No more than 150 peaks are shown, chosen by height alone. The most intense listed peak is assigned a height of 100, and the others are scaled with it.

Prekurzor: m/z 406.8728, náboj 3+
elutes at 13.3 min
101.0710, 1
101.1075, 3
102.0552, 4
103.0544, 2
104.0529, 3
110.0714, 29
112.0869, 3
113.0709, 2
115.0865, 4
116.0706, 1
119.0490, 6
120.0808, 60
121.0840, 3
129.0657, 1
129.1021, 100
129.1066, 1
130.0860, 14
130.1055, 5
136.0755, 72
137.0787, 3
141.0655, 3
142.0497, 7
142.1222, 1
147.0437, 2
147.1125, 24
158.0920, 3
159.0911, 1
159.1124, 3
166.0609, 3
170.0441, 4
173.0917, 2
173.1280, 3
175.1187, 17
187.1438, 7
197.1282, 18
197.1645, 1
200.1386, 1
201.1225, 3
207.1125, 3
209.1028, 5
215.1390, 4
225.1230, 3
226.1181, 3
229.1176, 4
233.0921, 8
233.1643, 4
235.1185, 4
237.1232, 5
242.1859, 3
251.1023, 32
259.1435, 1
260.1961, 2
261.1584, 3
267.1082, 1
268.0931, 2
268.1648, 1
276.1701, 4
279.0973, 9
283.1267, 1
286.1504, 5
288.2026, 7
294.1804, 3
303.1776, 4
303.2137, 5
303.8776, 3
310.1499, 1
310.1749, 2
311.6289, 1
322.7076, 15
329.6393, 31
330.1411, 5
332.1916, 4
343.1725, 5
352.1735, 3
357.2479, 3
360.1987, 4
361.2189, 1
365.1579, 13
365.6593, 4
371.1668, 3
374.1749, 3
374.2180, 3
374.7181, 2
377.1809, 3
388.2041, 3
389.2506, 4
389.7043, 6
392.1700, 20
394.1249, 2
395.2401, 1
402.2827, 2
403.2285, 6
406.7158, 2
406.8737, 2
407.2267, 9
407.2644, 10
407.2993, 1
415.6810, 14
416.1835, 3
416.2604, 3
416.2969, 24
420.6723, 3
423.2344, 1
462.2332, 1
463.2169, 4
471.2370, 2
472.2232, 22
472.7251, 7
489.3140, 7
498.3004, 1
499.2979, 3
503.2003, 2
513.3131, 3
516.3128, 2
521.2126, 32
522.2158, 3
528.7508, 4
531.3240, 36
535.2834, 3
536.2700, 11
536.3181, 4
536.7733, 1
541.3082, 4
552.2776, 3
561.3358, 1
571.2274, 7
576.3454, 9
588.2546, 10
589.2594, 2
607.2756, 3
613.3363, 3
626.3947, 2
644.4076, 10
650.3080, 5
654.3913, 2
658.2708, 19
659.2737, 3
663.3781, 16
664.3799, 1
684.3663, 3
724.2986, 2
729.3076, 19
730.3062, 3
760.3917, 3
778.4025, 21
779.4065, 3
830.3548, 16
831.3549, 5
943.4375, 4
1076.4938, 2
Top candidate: FKLTAHEGC[Carbamidomethyl]R, probability 99%
Monoisotopic mass: 1217.5975 Da | Share of listed intensity explained: 34% | Bond coverage: 8 of 9 | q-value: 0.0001 | From protein: Lethal(2) giant larvae protein homolog 1 (LLGL1, Q15334) | Residues: 847-856 | Species: Homo sapiens
Peak assignments: [(175.1187, "y1"), (392.1700, "y3"), (521.2126, "y4"), (658.2708, "y5"), (329.6393, "y5^2+"), (729.3076, "y6"), (365.1579, "y6^2+"), (830.3548, "y7"), (415.6810, "y7^2+"), (943.4375, "y8"), (472.2232, "y8^2+"), (536.2700, "y9^2+"), (276.1701, "b2"), (389.2506, "b3"), (561.3358, "b5"), (158.0920, "y1-NH3"), (503.2003, "y4-H2O"), (463.2169, "y8-H2O^2+"), (259.1435, "b2-NH3"), (406.8737, "precursor^3+"), (310.1499, "TAH internal"), (423.2344, "LTAH internal"), (101.1075, "immonium K"), (102.0552, "immonium E"), (110.0714, "immonium H"), (112.0869, "immonium R-NH3"), (120.0808, "immonium F"), (121.0840, "immonium F iso1"), (330.1411, "y5^2+ iso1"), (365.6593, "y6^2+ iso1"), (416.1835, "y7^2+ iso1"), (472.7251, "y8^2+ iso1"), (522.2158, "y4 iso1"), (536.7733, "y9^2+ iso1"), (659.2737, "y5 iso1"), (730.3062, "y6 iso1"), (831.3549, "y7 iso1")]

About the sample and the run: Organism(s): Homo sapiens. Experimental condition: material: right atrium biopsy; clinical group: mitral valve regurgitation; fraction: 2. The digestion used trypsin. The spectra come from Q Exactive, and fragmentation was by HCD.